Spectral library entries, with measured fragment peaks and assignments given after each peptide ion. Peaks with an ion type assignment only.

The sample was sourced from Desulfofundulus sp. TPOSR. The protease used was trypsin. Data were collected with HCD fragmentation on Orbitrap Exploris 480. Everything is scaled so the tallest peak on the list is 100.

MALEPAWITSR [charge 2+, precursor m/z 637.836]
104.053 [9][M immonium] 157.134 [11][internal-AL-CO] 175.091 [16][a2] 175.119 [5][y1] 185.129 [11][internal-AL]
203.086 [38][b2] 215.140 [5][internal-IT] 243.135 [11][internal-LE] 314.173 [4][internal-ALE] 316.170 [22][b3]
355.178 [3][internal-PAW] 363.201 [6][y3] 415.732 [15][y7^2] 417.219 [3][a4] 445.212 [5][b4]
476.284 [9][y4] 662.367 [8][y5] 733.400 [7][y6] 813.432 [3][y7-NH3] 830.455 [100][y7]
941.480 [4][y8-H2O] 942.487 [4][y8-H2O isotope] 959.499 [18][y8] 1072.585 [12][y9] 1143.626 [4][y10]
Assignment confidence: 99%